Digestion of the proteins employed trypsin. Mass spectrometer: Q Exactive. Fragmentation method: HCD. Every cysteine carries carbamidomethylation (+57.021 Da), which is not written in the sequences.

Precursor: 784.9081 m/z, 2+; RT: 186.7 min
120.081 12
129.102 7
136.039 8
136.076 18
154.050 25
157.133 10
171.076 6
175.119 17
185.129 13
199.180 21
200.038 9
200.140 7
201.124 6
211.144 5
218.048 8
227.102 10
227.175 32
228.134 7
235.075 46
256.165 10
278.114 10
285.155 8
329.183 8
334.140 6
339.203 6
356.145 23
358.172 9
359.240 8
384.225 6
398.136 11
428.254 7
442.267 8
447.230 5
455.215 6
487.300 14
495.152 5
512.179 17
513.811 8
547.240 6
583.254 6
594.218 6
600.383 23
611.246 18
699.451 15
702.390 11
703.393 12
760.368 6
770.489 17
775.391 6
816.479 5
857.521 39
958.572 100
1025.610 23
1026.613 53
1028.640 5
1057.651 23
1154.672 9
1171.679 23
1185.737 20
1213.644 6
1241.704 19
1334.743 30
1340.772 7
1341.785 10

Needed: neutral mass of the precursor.
Taking the proton mass 1.00728 off the m/z and then multiplying by 2 gives 1567.802 Da.

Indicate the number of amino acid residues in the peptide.
Residue count: 14.

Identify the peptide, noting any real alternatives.
- SM[+15.9949]YNVTSAVIQALR [99%]

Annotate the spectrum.
136.076 = imm(Y); 157.133 = AL-CO internal; 171.076 = b2-CH4SO; 175.119 = y1; 185.129 = AL internal; 201.124 = VT internal; 235.075 = b2; 278.114 = YN internal; 334.140 = b3-CH4SO; 359.240 = y3; 398.136 = b3; 487.300 = y4; 495.152 = b4-NH3; 512.179 = b4; 583.254 = a5; 594.218 = b5-NH3; 600.383 = y5; 611.246 = b5; 699.451 = y6; 770.489 = y7; 857.521 = y8; 958.572 = y9; 1171.679 = y11; 1334.743 = y12

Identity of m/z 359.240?
You are looking at y3 at m/z 359.240, which corresponds to the last 3 residues (ALR), charge 1+.